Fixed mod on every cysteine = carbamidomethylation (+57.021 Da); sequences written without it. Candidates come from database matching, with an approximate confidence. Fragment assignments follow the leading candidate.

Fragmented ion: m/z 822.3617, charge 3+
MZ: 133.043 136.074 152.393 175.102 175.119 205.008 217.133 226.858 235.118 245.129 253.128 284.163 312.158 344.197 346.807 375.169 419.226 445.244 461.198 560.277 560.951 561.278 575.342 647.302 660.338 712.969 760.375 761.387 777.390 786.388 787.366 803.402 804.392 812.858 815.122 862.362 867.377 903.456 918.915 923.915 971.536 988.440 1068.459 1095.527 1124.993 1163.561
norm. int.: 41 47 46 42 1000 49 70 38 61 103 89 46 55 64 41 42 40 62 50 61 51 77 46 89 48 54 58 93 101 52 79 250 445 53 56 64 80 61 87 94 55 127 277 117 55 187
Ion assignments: y1 +R (175.119), y7 (903.456), y9 +PY (1163.561), y13 2+ (787.366), y14 2+ +C (867.377), y15 2+ +L (923.915), y16 2+ +E (988.440), y17 2+ +C (1068.459), y18 2+ +I (1124.993), b3-H2O (312.158), int. HP (235.118), int. TIC (375.169), immonium C(cam) (133.043), immonium Y (136.074)
Peptide matches:
1) DTICELCGESHPYPVTYHMR (90%)
Mods: only the fixed ones; Molecular formula: C105H157N29O34S3; Mass error: +0.9 ppm; Intensity explained: 46%; Source protein: E3 ubiquitin-protein ligase MYCBP2 (MYCBP2, O75592); Precursor neutral mass: 2464.063 Da; Stretches of unproven order: D1-T2, G8-H11, P12-Y13, P14-M19

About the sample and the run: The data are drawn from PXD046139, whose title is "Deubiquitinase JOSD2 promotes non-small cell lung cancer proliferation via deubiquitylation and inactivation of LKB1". The sample was obtained from Homo sapiens. The sample: material: cell lysate affinity pull-down. For digestion, trypsin was used. Mass spectrometer Q Exactive Plus, fragmentation HCD.